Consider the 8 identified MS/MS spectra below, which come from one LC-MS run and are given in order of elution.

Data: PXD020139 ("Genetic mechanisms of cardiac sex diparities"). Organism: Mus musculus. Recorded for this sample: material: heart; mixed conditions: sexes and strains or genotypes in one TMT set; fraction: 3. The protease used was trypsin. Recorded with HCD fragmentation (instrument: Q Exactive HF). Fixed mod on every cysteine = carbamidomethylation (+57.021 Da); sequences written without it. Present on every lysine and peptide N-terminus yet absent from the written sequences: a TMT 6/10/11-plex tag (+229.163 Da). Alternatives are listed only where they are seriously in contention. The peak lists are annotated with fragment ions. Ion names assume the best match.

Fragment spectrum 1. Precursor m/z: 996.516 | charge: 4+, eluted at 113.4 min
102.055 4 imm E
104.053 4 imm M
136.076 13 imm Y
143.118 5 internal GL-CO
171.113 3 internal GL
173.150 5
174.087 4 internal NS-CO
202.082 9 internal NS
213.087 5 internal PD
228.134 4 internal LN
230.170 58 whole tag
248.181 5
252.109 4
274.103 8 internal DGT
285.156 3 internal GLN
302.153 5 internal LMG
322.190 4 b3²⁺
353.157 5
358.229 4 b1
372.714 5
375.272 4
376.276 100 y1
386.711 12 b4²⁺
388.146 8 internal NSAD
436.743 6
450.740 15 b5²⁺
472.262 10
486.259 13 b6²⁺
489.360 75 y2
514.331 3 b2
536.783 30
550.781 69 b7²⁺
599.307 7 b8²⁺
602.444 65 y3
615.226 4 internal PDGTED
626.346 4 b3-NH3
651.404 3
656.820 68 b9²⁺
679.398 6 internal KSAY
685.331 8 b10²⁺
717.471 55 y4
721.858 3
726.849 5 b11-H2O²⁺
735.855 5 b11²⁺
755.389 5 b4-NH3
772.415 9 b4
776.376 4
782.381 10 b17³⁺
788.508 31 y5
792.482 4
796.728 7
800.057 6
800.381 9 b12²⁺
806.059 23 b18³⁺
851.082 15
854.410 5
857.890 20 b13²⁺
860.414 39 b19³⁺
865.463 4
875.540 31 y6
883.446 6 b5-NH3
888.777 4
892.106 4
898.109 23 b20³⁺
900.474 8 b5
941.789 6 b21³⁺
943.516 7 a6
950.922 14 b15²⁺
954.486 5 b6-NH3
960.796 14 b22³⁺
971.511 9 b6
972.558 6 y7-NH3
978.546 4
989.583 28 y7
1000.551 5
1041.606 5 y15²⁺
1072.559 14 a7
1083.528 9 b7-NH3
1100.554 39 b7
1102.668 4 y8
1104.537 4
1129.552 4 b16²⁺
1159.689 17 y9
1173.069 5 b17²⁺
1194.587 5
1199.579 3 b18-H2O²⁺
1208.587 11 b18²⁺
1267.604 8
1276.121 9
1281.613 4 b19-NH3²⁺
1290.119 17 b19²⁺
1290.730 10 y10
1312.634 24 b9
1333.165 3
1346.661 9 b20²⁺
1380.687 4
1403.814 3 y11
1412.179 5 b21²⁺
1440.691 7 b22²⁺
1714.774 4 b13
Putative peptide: QREEQAEPDGTEDADKSAYLMGLNSADLLK selected as M+1
Reliability: 99%
Explained intensity: 87% | Cleavages seen: 28 of 29 | From protein: Myosin-6 (Myh6, Q02566) | Position in protein: 369-398 | Organism: Mus musculus | Residues the ladder does not order: A14-D15

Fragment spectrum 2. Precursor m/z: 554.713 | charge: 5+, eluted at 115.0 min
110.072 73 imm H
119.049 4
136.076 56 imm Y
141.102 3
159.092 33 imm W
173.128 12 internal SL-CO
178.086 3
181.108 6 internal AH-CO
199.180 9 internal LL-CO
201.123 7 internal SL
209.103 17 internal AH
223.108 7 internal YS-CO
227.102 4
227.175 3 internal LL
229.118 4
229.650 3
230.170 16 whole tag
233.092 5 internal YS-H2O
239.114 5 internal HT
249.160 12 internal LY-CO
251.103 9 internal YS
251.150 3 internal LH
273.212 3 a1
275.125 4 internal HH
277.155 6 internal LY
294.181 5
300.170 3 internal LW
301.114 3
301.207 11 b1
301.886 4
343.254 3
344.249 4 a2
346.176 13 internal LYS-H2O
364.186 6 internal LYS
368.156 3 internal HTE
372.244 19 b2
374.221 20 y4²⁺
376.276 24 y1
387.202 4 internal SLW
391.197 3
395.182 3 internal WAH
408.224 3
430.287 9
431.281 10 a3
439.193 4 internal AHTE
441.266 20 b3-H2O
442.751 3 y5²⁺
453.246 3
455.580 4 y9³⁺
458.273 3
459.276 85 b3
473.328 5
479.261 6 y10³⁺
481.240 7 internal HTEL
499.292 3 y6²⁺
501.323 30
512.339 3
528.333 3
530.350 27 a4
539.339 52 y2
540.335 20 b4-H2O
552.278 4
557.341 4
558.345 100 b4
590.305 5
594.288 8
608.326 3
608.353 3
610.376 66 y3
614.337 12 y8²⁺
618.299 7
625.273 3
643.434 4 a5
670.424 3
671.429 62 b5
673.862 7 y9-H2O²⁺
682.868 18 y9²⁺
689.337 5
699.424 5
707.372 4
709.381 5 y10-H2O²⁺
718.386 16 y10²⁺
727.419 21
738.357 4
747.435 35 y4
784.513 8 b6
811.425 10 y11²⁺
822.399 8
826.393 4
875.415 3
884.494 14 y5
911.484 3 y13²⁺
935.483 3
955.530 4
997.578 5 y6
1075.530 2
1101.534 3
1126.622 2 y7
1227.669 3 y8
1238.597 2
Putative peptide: AASVLLYSLWAHTELHHAYK selected as M+1
Reliability: 99%
Explained intensity: 83% | Cleavages seen: 18 of 19 | From protein: Plakophilin-2 (Pkp2, Q9CQ73) | Position in protein: 753-772 | Organism: Mus musculus | Residues the ladder does not order: S8-L9

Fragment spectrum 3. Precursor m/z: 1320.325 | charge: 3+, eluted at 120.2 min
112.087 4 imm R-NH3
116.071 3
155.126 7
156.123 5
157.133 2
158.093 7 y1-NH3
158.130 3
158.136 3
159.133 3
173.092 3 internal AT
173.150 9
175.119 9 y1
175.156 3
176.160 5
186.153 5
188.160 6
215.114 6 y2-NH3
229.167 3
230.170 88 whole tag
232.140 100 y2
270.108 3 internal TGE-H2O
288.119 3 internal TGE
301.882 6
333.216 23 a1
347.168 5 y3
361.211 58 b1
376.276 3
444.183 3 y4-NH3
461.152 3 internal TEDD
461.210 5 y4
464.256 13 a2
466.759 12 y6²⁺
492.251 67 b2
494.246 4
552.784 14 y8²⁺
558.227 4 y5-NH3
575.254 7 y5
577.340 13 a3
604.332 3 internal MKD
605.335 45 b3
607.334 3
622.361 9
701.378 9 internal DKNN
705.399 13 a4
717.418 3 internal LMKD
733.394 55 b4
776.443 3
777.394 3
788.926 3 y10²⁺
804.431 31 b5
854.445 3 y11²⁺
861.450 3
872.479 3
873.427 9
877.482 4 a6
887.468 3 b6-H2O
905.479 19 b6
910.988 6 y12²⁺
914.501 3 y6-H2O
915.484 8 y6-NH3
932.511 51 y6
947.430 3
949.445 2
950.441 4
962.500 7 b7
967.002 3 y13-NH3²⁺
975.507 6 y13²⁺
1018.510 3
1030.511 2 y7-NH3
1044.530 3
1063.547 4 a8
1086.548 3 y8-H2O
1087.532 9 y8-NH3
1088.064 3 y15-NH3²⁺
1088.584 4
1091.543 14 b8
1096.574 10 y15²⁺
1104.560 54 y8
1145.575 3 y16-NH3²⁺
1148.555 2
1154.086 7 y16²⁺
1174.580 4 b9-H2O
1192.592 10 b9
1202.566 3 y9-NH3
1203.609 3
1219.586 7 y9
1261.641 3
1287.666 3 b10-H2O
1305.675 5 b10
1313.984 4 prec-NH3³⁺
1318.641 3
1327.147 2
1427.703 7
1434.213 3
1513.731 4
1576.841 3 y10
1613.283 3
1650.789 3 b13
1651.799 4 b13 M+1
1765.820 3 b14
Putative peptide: MMLQATGETITEDDIEELMKDGDKNNDGR selected as M+2
Reliability: 99%
Explained intensity: 85% | Cleavages seen: 24 of 28 | From protein: Troponin C, slow skeletal and cardiac muscles (Tnnc1, P19123) | Position in protein: 119-147 | Organism: Mus musculus | Residues the ladder does not order: T11-D13, I15-E16, G22-D23

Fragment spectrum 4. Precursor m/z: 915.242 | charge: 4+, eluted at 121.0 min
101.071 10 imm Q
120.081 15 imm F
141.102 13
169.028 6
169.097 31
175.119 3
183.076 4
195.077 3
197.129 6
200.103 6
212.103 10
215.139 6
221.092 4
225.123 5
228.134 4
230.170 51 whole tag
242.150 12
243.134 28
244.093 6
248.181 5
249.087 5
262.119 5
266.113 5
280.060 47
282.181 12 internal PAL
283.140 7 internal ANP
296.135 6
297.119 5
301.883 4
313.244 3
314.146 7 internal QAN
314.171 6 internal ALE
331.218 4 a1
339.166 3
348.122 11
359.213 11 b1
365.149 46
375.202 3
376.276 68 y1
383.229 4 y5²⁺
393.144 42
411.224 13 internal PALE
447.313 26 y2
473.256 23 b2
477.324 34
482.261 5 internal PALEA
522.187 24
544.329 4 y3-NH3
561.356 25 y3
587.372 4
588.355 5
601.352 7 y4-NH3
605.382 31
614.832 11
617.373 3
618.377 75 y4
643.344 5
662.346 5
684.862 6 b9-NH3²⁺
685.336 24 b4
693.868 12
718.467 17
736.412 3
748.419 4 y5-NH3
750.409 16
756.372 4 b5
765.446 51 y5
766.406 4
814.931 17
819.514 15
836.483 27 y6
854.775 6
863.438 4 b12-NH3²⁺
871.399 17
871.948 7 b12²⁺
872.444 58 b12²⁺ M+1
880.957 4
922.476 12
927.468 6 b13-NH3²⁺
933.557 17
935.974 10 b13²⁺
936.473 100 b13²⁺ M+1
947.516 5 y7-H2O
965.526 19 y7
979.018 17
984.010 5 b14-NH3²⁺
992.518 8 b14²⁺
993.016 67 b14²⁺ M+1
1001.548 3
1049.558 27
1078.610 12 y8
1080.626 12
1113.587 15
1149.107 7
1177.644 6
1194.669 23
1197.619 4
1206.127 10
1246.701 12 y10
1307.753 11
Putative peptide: ENPN(+0.98)ANKGTLEDQIIQANPALEAFGNAK selected as M+2
Reliability: 90%
Explained intensity: 52% | Cleavages seen: 16 of 27 | From protein: Myosin-6 (Myh6, Q02566) | Position in protein: 208-235 | Organism: Mus musculus | Residues the ladder does not order: P3-N4, N6-D12, I15-N18, P19-A20

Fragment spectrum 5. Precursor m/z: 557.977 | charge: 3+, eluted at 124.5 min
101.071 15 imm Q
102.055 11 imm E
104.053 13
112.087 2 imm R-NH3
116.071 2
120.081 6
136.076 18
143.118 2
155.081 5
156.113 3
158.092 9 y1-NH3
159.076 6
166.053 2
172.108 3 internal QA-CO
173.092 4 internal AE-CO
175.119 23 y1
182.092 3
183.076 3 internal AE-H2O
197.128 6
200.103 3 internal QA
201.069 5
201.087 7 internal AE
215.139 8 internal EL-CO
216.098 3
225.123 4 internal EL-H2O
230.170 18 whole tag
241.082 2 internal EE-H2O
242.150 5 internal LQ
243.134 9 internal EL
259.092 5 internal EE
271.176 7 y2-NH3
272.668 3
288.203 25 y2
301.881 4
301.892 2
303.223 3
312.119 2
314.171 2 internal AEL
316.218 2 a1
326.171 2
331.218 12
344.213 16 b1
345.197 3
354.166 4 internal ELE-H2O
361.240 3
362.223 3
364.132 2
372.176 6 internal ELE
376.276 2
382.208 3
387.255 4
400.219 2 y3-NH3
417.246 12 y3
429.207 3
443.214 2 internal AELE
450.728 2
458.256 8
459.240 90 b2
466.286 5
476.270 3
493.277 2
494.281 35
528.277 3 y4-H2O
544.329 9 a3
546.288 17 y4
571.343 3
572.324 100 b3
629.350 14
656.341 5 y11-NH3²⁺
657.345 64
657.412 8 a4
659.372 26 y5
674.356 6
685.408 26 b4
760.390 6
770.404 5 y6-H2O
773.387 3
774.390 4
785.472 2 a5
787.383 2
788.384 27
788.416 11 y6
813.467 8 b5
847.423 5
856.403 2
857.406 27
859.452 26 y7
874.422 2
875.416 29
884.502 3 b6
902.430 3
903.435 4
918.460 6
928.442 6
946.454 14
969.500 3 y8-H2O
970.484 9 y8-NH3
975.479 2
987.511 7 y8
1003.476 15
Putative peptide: NN(+0.98)LLQAELEELR
Reliability: 85%
Runners-up: N(+0.98)NLLQAELEELR [10%]
Explained intensity: 57% | Cleavages seen: 11 of 11 | Residues the ladder does not order: none

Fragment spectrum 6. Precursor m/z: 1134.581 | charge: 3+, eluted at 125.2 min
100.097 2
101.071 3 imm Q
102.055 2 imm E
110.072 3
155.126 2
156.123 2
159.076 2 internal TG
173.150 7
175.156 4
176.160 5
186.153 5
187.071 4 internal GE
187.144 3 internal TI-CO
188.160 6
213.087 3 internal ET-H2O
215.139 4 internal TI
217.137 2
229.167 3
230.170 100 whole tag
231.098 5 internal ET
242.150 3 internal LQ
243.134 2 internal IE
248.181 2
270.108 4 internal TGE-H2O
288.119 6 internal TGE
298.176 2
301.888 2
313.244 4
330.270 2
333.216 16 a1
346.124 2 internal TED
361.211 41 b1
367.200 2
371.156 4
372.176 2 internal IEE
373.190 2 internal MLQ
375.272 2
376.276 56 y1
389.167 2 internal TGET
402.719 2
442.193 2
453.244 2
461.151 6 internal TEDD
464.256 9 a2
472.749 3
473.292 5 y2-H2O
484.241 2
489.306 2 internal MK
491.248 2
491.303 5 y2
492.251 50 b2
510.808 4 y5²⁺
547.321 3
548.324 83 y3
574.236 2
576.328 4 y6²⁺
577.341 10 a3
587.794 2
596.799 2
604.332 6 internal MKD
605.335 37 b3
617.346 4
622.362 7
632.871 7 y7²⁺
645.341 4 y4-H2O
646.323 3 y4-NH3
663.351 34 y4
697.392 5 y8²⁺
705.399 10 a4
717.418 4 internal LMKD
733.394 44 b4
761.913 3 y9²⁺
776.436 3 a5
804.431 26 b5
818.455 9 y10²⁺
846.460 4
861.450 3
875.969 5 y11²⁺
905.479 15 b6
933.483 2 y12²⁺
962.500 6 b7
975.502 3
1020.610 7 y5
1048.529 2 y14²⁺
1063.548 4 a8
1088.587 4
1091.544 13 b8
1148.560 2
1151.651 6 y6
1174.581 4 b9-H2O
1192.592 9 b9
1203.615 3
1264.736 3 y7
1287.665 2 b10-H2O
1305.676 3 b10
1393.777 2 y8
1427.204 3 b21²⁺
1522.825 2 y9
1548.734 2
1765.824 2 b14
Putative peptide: MMLQATGETITEDDIEELMKDGDK selected as M+1
Reliability: 99%
Explained intensity: 86% | Cleavages seen: 22 of 23 | From protein: Troponin C, slow skeletal and cardiac muscles (Tnnc1, P19123) | Position in protein: 119-142 | Organism: Mus musculus | Residues the ladder does not order: T11-E12

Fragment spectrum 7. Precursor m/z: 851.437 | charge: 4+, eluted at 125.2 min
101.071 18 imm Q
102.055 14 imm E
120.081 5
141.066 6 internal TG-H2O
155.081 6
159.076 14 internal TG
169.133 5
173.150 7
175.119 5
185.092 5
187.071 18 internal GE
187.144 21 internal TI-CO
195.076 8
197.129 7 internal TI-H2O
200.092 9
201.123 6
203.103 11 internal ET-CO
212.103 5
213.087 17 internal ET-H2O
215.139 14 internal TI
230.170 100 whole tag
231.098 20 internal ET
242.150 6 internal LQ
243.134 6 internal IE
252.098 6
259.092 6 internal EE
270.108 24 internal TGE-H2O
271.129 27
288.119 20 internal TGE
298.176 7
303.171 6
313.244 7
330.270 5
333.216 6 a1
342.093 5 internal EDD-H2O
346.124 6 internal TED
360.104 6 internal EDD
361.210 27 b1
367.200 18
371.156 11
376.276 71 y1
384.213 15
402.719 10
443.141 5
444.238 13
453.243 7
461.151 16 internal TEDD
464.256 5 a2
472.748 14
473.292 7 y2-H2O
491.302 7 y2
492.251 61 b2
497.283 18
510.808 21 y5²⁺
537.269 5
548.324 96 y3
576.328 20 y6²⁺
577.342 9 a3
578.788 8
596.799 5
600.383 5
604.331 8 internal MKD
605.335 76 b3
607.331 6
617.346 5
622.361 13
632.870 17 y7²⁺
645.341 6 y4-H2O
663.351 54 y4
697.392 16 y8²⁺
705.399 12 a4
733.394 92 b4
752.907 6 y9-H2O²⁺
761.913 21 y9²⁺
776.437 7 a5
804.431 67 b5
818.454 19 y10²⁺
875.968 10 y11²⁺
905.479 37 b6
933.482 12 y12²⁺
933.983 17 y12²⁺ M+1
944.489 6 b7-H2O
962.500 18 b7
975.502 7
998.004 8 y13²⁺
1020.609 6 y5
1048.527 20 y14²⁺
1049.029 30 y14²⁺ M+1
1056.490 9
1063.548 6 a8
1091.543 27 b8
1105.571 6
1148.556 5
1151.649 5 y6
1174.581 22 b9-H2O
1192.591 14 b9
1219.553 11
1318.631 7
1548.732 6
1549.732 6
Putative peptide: MMLQATGETITEDDIEELMKDGDK selected as M+2
Reliability: 99%
Explained intensity: 80% | Cleavages seen: 23 of 23 | From protein: Troponin C, slow skeletal and cardiac muscles (Tnnc1, P19123) | Position in protein: 119-142 | Organism: Mus musculus | Residues the ladder does not order: none

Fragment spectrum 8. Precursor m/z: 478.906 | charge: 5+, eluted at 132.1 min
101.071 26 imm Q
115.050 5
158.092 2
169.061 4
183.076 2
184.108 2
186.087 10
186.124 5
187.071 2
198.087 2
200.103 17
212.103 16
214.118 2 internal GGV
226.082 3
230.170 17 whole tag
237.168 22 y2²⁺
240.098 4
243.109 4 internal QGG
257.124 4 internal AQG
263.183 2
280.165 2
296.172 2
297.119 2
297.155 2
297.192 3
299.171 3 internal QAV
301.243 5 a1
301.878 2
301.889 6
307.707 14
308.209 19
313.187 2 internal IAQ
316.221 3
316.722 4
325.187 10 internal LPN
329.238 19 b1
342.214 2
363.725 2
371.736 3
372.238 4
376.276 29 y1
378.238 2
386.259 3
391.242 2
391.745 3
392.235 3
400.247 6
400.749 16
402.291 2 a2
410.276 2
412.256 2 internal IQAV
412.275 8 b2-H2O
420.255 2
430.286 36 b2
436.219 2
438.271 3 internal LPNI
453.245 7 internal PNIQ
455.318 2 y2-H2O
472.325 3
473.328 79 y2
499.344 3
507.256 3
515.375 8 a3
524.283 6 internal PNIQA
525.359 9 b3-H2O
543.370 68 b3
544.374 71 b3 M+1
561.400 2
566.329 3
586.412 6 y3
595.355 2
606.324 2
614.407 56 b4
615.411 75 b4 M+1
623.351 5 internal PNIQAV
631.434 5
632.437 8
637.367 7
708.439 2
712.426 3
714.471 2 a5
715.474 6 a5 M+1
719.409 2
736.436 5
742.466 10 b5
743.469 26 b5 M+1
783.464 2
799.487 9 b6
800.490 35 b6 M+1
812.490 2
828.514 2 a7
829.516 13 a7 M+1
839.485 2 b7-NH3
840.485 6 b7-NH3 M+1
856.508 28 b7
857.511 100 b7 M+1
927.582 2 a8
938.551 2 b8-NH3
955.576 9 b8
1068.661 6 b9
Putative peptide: VTIAQGGVLPNIQAVLLPK selected as M+1
Reliability: 98%
Explained intensity: 78% | Cleavages seen: 12 of 18 | Residues the ladder does not order: P10-L16